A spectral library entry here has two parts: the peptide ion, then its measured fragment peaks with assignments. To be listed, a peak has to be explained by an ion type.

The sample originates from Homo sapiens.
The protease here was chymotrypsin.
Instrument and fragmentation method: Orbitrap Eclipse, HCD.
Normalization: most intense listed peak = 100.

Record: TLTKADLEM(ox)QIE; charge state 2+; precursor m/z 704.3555
187.144 -> 100 "a2"
215.139 -> 45 "b2"
261.144 -> 34 "y2"
510.260 -> 32 "b9^2+"
630.346 -> 19 "b6"
872.474 -> 41 "b8"
1019.508 -> 40 "b9"
1129.553 -> 19 "b10-18"
1147.565 -> 74 "b10"
Conf.: 0.99

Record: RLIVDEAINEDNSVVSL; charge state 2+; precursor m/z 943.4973
159.113 -> 13 "int(SV-28)"
187.108 -> 19 "int(SV)"
219.133 -> 24 "y2"
359.122 -> 12 "int(NED)"
482.346 -> 13 "b4"
597.373 -> 21 "b5"
735.362 -> 35 "b13^2+"
735.866 -> 55 "b13^2+ 13C"
797.452 -> 52 "b7"
882.544 -> 26 "a8"
910.534 -> 100 "b8"
1024.576 -> 30 "b9"
1153.621 -> 29 "b10"
1268.645 -> 28 "b11"
1269.643 -> 28 "b11 13C"
1382.698 -> 11 "b12"
1451.709 -> 23 "b13-18"
1452.706 -> 31 "b13-17"
1568.803 -> 19 "b14"
Conf.: 0.99

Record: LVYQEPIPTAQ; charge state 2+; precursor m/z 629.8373
130.049 -> 32 "y1-17"
136.075 -> 20 "Y immonium"
147.076 -> 56 "y1"
171.112 -> 11 "int(PT-28)"
181.096 -> 18 "int(PT-18)"
185.164 -> 23 "a2"
199.107 -> 8 "int(PT)"
201.087 -> 8 "y2-17"
213.159 -> 12 "b2"
218.113 -> 43 "y2"
252.134 -> 18 "int(PTA-18)"
258.108 -> 8 "int(QE)"
270.144 -> 16 "int(PTA)"
292.129 -> 29 "int(YQ)"
398.203 -> 19 "y4-18"
416.214 -> 100 "y4"
421.172 -> 21 "int(YQE)"
504.280 -> 6 "b4"
518.223 -> 6 "int(YQEP)"
633.321 -> 25 "b5"
730.374 -> 14 "b6"
843.460 -> 15 "b7"
Conf.: 0.99